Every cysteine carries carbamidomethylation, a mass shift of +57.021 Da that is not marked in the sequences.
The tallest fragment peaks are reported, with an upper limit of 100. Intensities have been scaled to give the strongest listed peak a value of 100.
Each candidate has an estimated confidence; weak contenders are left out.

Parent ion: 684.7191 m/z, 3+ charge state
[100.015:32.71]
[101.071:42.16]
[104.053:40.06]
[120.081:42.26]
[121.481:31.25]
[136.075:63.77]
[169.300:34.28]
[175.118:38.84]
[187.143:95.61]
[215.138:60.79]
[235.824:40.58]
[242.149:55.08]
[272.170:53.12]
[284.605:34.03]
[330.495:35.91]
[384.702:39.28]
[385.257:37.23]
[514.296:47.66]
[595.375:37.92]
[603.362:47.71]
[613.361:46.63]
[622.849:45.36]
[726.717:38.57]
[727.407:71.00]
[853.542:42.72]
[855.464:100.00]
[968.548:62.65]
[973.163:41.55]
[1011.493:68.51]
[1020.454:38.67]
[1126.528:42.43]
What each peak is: {"175.118": "y1 +R", "272.170": "y2 +P", "385.257": "y3 +L", "514.296": "y4 +E", "613.361": "y5 +V", "727.407": "y6 +N", "855.464": "y7 +Q", "968.548": "y8 +L", "215.138": "b2 +LT", "187.143": "a2", "242.149": "LQ internal", "101.071": "imm Q"}
Match: LTLASQTNAALLQNVELPR - near certain
PTMs: none
Formula: C89H154N26O29
Calculated monoisotopic mass: 2051.1375 Da
Mass error: -1.0 ppm
Explained intensity: 47%
Bonds covered: 9 of 18
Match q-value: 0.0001
Protein match: Nuclear receptor coactivator 6 (NCOA6, Q14686)
Position in protein: 1354-1372
Species: Homo sapiens
Precursor neutral mass: 2051.135 Da
Order not fixed by the main ion series: L1-T2, L3-L11

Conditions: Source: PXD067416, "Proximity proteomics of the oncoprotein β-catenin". The analysed material came from Homo sapiens. Recorded for this sample: strain: HEK293T; material: cells, streptavidin pull-down of biotinylated proteins; treatment: biotin; dose: 500 µM biotin; time: 0.5 h biotin labelling; medium: DMEM with 10% fetal bovine serum. Proteins were subjected to digestion with trypsin. Peptides were fragmented with HCD and the spectra were recorded on LTQ Orbitrap Velos.